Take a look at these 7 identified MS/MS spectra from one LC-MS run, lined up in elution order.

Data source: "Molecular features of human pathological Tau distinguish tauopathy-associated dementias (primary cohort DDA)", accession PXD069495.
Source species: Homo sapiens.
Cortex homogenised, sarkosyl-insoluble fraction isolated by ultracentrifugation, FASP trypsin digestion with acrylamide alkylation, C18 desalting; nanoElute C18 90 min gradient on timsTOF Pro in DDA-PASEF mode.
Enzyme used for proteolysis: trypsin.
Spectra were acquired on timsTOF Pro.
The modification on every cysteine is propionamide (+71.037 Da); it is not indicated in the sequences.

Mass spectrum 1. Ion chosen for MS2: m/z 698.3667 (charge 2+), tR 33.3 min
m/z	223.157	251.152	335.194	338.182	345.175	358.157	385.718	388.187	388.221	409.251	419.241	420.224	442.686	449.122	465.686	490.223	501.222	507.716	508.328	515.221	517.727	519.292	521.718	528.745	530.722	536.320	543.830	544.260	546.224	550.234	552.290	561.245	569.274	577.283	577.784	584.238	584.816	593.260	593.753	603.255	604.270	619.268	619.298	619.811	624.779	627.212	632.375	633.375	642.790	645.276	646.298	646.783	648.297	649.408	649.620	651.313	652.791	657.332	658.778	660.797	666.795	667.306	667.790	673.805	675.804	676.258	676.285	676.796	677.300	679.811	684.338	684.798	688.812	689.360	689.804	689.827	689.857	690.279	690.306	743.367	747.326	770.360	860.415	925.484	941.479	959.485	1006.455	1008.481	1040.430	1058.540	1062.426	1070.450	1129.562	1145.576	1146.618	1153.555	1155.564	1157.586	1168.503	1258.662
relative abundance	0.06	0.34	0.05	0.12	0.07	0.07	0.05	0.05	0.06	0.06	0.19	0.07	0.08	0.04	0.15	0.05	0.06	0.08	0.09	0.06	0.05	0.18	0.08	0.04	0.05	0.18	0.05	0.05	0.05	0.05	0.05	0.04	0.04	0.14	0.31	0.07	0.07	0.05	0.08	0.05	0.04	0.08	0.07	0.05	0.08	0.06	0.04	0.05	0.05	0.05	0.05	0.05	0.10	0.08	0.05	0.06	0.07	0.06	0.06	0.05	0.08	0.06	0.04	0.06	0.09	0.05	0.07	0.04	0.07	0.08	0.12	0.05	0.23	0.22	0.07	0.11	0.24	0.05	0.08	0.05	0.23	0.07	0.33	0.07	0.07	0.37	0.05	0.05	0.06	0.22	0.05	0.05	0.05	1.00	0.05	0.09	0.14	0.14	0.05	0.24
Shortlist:
* HLSVVLQEEEGR (prob. 0.99)
PTMs: none
Calculated monoisotopic mass: 1394.7154 Da
Mass error: +2.5 ppm
Explained intensity: 41%
Bond coverage: 8 of 11
Order not shown by the fragments: E9-R12
Fragment matches: 223.157 (a2) | 251.152 (b2) | 338.182 (b3) | 419.241 (b4-18) | 490.223 (y4) | 508.328 (a5) | 536.320 (b5) | 619.268 (y5) | 649.408 (b6) | 689.360 (parent-18^2) | 689.857 (parent-17^2) | 747.326 (y6) | 860.415 (y7) | 941.479 (y8-18) | 959.485 (y8) | 1058.540 (y9) | 1145.576 (y10) | 1258.662 (y11)

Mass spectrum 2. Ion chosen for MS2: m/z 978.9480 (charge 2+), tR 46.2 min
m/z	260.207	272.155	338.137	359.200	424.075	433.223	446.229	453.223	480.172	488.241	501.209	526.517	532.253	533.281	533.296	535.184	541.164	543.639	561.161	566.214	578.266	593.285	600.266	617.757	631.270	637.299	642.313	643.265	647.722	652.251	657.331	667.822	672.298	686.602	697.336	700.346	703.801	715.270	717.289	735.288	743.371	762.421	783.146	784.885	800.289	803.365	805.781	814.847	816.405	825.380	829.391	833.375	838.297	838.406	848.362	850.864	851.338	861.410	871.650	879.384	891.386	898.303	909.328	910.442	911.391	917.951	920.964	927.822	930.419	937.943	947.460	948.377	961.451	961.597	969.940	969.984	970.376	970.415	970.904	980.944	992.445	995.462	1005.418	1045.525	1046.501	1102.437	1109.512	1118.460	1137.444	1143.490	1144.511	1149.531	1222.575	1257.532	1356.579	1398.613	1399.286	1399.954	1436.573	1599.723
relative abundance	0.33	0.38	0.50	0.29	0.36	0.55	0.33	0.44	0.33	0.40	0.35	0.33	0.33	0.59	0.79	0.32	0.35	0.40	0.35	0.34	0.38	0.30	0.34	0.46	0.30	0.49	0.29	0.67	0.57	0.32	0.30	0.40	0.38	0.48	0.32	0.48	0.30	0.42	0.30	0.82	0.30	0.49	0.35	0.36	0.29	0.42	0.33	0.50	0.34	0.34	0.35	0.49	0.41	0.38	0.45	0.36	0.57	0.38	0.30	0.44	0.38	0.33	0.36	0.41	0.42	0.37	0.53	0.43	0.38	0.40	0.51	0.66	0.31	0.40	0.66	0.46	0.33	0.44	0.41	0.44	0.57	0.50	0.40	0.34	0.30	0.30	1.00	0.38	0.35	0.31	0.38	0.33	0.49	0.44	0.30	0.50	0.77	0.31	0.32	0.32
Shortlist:
* ISSASDCINSM[Oxidation]VEGSELK (prob. 0.90)
PTMs: oxidation on M11
Calculated monoisotopic mass: 1955.8816 Da
Mass error: -0.1 ppm
Explained intensity: 14%
Bond coverage: 5 of 17
Order not shown by the fragments: I1-S5, D6-C7, S10-E13, G14-K18
Fragment matches: 446.229 (b5) | 533.296 (y5) | 717.289 (b7-18) | 735.288 (b7) | 848.362 (b8) | 969.940 (parent-18^2) | 970.415 (parent-17^2) | 995.462 (y9) | 1109.512 (y10) | 1222.575 (y11)

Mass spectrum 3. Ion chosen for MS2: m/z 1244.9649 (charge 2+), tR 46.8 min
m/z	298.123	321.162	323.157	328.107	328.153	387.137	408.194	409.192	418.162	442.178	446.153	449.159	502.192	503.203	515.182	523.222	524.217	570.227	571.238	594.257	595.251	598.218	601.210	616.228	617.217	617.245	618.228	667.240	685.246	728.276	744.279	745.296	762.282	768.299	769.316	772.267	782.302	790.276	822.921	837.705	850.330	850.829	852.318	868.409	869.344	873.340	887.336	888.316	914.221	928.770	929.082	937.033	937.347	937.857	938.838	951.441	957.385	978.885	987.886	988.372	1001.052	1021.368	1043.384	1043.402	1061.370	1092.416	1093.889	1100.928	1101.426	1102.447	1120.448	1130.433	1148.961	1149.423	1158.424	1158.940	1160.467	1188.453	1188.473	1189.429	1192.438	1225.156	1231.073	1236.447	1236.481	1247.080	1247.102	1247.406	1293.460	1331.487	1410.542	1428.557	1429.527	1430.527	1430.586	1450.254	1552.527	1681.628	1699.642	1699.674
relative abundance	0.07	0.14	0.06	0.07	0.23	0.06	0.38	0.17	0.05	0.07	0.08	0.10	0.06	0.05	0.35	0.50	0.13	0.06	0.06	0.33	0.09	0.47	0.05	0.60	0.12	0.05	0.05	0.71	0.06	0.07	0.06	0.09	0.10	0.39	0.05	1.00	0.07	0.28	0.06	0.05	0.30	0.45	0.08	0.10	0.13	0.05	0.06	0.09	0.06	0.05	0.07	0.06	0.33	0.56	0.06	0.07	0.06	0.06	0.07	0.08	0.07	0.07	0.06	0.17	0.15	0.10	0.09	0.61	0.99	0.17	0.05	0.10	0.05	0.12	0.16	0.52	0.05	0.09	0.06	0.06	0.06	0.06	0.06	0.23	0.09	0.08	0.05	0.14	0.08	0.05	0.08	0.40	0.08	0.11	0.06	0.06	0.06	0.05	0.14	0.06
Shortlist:
* [Acetyl]-MDPETCPCPSGGSCTCADSCK (prob. 0.99)
PTMs: acetylation on the N-terminus
Calculated monoisotopic mass: 2487.9143 Da
Mass error: +0.4 ppm
Explained intensity: 61%
Bond coverage: 15 of 20
Order not shown by the fragments: M1-D2, P3-E4, S10-G12, C20-K21
Fragment matches: 321.162 (y2) | 328.153 (int PET) | 408.194 (y3) | 446.153 (int CPC) | 515.182 (b4) | 523.222 (y4) | 594.257 (y5) | 598.218 (b5-18) | 616.228 (b5) | 762.282 (a6) | 768.299 (y6) | 772.267 (b6-18) | 790.276 (b6) | 850.330 (y15^2) | 850.829 (y15^2 isotope) | 852.318 (y7-17) | 869.344 (y7) | 887.336 (b7) | 937.347 (y16^2) | 978.885 (y17-18^2) | 987.886 (y17^2) | 1043.402 (y8) | 1061.370 (b8) | 1092.416 (y19-17^2) | 1100.928 (y19^2) | 1101.426 (y19^2 isotope) | 1130.433 (y9) | 1149.423 (y20-18^2) | 1158.424 (b9) | 1236.447 (parent-17^2) | 1331.487 (y12) | 1410.542 (y13-18) | 1428.557 (y13) | 1681.628 (y15-18) | 1699.642 (y15)

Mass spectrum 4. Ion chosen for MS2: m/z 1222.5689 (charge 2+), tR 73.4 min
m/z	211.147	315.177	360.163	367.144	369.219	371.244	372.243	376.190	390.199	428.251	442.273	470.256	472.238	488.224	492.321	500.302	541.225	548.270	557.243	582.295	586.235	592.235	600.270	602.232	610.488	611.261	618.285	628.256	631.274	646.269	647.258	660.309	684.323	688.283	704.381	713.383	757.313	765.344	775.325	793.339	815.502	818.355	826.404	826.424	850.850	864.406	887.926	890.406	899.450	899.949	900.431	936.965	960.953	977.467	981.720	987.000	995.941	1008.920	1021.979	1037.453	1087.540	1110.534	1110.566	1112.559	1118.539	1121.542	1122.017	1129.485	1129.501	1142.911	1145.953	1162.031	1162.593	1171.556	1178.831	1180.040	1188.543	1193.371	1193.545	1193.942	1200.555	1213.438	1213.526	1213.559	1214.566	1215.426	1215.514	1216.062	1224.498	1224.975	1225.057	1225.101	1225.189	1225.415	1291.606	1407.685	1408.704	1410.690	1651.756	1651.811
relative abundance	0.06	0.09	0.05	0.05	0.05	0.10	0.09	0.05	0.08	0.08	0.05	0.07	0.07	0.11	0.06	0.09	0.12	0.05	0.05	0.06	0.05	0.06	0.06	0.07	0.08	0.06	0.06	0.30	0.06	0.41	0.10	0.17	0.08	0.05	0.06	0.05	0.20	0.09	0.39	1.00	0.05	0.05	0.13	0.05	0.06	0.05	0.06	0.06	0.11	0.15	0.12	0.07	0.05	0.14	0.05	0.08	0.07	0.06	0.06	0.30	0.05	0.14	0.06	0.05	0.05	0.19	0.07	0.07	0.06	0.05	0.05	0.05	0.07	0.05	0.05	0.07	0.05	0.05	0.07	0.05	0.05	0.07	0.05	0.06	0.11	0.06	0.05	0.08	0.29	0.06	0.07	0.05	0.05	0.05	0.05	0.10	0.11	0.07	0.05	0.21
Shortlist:
* DSPSSTAFPFPEAGPGEEAAGAPVR (prob. 0.90)
PTMs: none
Calculated monoisotopic mass: 2443.1292 Da
Mass error: -2.4 ppm
Explained intensity: 41%
Bond coverage: 9 of 24
Order not shown by the fragments: D1-S2, P3-A7, P11-A13, G14-G16, E17-G21, P23-R25
Fragment matches: 371.244 (y3) | 442.273 (y4) | 582.295 (y13-18^2) | 628.256 (b7-18) | 646.269 (b7) | 765.344 (a8) | 775.325 (b8-18) | 793.339 (b8) | 826.404 (y17^2) | 890.406 (b9) | 899.450 (y9) | 899.949 (y18^2) | 977.467 (y20-17^2) | 1037.453 (b10) | 1110.566 (y12) | 1112.559 (y23-18^2) | 1121.542 (y23^2) | 1213.559 (parent-18^2) | 1407.685 (y15) | 1651.811 (y17)

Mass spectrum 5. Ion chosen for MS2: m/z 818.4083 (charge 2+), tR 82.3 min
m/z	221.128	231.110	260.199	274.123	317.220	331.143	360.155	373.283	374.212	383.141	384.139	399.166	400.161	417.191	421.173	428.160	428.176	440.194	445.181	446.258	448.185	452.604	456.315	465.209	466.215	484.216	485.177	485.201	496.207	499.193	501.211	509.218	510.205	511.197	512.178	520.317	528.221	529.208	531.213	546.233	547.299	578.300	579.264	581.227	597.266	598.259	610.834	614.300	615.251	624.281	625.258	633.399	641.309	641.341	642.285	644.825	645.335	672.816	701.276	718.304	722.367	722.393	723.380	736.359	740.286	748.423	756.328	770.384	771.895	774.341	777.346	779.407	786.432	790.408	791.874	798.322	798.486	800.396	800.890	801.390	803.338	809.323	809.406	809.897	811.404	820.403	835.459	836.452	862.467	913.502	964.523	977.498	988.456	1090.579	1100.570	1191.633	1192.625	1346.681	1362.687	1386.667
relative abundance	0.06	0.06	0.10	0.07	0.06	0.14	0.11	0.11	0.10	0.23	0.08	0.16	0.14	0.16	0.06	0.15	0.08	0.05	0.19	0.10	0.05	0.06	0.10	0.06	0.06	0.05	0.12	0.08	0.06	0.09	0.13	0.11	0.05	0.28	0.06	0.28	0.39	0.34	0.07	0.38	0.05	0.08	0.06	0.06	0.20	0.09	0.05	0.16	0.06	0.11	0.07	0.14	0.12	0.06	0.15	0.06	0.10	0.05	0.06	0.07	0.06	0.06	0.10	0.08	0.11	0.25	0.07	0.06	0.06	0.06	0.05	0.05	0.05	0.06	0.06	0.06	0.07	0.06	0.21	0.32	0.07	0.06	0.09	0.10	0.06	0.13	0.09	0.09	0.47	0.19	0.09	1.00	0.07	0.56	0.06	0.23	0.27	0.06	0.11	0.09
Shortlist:
* EVTTDLTPMHARHK (prob. 0.90)
PTMs: none
Calculated monoisotopic mass: 1634.8199 Da
Mass error: -10.9 ppm
Explained intensity: 24%
Bond coverage: 4 of 13
Order not shown by the fragments: E1-D5, T7-P8, H10-K14
Fragment matches: 417.191 (int VTTD) | 528.221 (b5-18) | 546.233 (b5) | 641.309 (b6-18) | 644.825 (y11-18^2) | 736.359 (b13-18^2) | 779.407 (y6) | 809.406 (parent-18^2) | 809.897 (parent-17^2) | 977.498 (y8) | 988.456 (b9) | 1090.579 (y9)

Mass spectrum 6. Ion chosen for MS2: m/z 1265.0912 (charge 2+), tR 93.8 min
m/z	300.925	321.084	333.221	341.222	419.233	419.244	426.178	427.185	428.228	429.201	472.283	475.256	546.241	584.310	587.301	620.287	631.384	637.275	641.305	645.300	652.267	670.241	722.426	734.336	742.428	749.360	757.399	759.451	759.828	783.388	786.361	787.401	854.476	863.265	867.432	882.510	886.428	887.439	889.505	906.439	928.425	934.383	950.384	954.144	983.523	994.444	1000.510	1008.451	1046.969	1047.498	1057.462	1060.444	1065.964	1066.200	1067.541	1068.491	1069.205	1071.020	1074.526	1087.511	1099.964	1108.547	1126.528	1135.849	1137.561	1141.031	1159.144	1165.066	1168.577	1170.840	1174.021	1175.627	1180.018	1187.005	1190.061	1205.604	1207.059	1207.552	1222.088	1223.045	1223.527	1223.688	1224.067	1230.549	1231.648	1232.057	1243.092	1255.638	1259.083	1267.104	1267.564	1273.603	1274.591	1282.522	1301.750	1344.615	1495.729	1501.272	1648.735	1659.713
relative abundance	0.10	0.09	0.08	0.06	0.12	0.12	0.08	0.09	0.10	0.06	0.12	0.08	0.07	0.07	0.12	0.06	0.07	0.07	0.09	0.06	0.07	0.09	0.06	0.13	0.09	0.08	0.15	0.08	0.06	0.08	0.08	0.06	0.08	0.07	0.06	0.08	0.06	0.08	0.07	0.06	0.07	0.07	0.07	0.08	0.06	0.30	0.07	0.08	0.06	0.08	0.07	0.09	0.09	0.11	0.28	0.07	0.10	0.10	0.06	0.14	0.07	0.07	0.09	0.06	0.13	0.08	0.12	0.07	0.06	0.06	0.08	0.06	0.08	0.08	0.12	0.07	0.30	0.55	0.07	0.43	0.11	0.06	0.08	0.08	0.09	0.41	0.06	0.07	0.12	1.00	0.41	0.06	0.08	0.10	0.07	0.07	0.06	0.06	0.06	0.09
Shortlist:
* VTSLDELLEGESYVCASNEPFR (prob. 0.90)
PTMs: only the fixed ones
Calculated monoisotopic mass: 2528.1741 Da
Mass error: -2.5 ppm
Explained intensity: 14%
Bond coverage: 6 of 21
Order not shown by the fragments: V1-E6, L7-E9, G10-S12, Y13-V14, C15-A16, S17-E19, P20-R22
Fragment matches: 419.244 (y3) | 645.300 (b6) | 749.360 (y6) | 994.444 (y8) | 1000.510 (b9) | 1168.577 (b11-18) | 1207.059 (y21-17^2) | 1207.552 (y21-17^2 isotope) | 1273.603 (b12)

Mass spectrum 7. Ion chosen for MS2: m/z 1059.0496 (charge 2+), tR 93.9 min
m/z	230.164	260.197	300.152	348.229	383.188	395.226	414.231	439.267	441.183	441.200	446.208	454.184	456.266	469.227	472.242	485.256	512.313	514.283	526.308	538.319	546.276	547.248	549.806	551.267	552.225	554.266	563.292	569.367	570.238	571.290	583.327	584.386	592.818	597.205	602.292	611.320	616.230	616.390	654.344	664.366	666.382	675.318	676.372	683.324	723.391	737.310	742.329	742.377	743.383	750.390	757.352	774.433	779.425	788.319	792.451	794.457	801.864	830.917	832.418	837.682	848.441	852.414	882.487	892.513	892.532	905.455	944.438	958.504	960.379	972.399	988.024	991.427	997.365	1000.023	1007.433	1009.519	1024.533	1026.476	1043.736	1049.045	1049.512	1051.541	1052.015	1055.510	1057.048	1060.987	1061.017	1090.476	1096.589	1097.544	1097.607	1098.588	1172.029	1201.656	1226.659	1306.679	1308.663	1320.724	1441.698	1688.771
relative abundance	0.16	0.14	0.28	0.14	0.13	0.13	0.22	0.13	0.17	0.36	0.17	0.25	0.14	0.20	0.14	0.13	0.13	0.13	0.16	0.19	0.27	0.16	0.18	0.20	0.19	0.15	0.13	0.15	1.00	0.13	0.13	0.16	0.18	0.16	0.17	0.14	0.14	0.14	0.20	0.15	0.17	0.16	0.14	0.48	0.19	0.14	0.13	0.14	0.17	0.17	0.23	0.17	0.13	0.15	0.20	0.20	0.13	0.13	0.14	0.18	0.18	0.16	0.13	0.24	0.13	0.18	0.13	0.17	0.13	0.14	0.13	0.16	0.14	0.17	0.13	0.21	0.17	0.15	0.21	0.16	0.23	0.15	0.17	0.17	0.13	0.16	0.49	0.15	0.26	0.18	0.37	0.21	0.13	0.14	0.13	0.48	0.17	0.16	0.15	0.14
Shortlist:
* [Gln->pyro-Glu]-QSLEELKPIYEQICEIK (prob. 0.99)
PTMs: cyclisation to pyroglutamate on the N-terminus
Calculated monoisotopic mass: 2116.0762 Da
Mass error: +4.0 ppm
Explained intensity: 18%
Bond coverage: 8 of 16
Order not shown by the fragments: Q1-E4, P8-Y10, E11-Q12, C14-E15, I16-K17
Fragment matches: 260.197 (y2) | 441.200 (b4) | 552.225 (b5-18) | 563.292 (y4) | 570.238 (b5) | 592.818 (b10^2) | 676.372 (y5) | 683.324 (b6) | 774.433 (y12^2) | 1306.679 (y10) | 1441.698 (b12)